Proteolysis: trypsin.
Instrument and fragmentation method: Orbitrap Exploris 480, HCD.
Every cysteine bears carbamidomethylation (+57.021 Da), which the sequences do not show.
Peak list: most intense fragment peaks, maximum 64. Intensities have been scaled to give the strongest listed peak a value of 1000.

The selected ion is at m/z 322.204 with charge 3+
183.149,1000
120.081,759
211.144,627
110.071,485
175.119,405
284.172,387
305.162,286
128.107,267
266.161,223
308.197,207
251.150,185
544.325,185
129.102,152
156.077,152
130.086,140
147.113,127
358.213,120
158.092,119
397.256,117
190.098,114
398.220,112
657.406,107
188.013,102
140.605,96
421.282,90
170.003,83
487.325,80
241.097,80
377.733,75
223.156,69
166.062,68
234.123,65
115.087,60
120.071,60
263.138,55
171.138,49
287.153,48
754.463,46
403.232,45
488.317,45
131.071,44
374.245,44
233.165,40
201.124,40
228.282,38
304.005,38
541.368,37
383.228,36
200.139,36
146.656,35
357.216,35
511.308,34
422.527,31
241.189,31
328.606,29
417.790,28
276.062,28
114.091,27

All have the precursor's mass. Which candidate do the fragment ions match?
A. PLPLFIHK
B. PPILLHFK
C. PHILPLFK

Answer: A (PLPLFIHK). Looking at matched b and y ions, we get 10 for A, 5 for B and 1 for C.

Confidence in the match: confident, 99%
Interpreted peaks:
- y1, 147.113
- y2, 284.172
- y3, 397.256
- y4, 544.325
- y5, 657.406
- y6, 754.463
- y6^2, 377.733
- b2, 211.144
- b3, 308.197
- b4, 421.282
- y1-18, 129.102
- y1-17, 130.086
- y2-18, 266.161
- a2, 183.149
- int IH-28, 223.156
- int IH, 251.150
- int PLF, 358.213
- int LFI, 374.245
- int FIH, 398.220
- imm H, 110.071
- imm F, 120.081